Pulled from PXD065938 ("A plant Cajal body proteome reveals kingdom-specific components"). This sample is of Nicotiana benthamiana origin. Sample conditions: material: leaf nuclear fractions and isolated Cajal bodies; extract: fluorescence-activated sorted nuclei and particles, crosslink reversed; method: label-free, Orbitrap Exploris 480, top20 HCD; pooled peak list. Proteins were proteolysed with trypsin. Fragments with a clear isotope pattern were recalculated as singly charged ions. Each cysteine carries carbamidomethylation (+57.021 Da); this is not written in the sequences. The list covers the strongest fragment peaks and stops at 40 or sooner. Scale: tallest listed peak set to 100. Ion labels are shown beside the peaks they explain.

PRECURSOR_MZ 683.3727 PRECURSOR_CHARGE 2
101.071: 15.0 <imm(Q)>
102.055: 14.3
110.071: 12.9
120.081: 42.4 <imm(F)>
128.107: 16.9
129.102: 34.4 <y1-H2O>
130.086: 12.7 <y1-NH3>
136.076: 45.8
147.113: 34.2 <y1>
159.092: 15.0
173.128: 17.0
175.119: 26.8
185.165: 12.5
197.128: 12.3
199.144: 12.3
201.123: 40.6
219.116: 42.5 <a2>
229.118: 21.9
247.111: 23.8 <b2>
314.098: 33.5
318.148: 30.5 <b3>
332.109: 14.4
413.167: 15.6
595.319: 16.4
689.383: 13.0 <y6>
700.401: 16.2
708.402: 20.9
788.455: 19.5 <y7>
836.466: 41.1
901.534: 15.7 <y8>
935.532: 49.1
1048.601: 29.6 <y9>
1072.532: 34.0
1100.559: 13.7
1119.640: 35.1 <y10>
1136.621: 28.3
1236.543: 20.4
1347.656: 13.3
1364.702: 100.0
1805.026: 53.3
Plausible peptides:
  M[Oxidation]VAFLVVDSLQK | high, 99%
Chemical formula: C62H104N14O18S | Explained intensity: 33% | Observed mass: 1364.731 Da